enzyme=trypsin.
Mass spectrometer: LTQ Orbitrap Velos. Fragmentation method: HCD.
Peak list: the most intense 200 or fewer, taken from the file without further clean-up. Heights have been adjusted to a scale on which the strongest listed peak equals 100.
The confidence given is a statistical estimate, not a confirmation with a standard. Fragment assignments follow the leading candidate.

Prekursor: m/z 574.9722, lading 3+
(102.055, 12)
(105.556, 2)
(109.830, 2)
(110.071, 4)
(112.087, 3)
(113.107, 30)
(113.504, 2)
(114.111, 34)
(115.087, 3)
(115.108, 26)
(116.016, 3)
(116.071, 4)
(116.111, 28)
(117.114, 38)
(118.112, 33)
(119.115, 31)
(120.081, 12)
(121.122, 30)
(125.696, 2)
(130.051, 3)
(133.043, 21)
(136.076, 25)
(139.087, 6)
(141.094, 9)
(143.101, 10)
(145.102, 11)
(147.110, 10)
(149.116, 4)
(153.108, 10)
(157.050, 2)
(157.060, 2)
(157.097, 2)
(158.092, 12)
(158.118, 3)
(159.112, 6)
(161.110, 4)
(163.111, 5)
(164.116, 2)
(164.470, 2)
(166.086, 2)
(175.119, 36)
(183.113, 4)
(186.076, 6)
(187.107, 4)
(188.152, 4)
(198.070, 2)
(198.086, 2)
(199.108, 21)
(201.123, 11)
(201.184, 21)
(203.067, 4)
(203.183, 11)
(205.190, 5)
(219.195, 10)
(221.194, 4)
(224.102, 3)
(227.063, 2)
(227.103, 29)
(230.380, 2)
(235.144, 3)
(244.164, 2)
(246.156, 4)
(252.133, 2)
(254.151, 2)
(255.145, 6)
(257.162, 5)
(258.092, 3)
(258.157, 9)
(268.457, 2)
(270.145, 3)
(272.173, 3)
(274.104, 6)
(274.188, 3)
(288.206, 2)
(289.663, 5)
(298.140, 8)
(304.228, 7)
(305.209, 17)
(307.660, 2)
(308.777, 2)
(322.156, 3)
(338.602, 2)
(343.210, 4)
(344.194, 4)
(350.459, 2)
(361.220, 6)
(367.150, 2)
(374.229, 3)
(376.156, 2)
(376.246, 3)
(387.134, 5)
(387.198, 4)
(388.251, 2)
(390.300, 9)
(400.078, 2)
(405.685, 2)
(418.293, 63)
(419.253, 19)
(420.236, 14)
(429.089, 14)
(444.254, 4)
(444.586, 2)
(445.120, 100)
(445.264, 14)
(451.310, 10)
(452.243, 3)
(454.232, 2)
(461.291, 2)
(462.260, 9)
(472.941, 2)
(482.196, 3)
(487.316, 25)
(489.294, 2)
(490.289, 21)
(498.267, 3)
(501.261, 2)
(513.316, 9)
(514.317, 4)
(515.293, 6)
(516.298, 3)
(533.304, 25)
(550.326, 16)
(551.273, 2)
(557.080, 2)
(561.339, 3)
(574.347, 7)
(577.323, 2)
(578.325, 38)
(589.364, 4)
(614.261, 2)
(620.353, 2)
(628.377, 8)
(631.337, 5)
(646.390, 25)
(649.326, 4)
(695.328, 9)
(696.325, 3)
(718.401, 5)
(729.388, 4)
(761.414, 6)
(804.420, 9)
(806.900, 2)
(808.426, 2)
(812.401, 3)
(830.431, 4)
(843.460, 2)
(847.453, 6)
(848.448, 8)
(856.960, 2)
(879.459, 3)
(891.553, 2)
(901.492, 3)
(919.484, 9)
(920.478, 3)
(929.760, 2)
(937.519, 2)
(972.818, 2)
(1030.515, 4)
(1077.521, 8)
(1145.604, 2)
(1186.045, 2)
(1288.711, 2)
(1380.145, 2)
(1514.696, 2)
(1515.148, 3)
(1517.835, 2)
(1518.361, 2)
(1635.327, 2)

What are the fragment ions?
102.055: imm. E
112.087: imm. R-NH3
113.107: tag reporter
114.111: tag reporter
115.108: tag reporter
116.111: tag reporter
117.114: tag reporter
118.112: tag reporter
119.115: tag reporter
121.122: tag reporter
133.043: imm. C(cam)
158.092: y1-NH3
175.119: y1
257.162: y2-NH3
274.104: int(ASD)
274.188: y2
298.140: int(PEA)
305.209: intact tag
343.210: y3-H2O
344.194: y3-NH3
361.220: y3
387.134: int(C(cam)PE)
390.300: a1
418.293: b1
444.254: y4-H2O
515.293: y5-H2O
516.298: y5-H2O isotope
533.304: y5
550.326: a2
578.325: b2
628.377: y6-H2O
646.390: y6
761.414: y7
804.420: b4
830.431: y8-H2O
848.448: y8
919.484: y9
920.478: y9 isotope
1030.515: y10-H2O
1077.521: b7

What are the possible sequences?
(itraq8)-LC(cam)PEASDIATSVR (99%)
Likely also present: (itraq8)-M(ox)QDLALSEGALPR (3+, m/z 574.31): y2 272.173, y5 513.316, b3 695.328, y7 729.388, b4 808.426, b5 879.459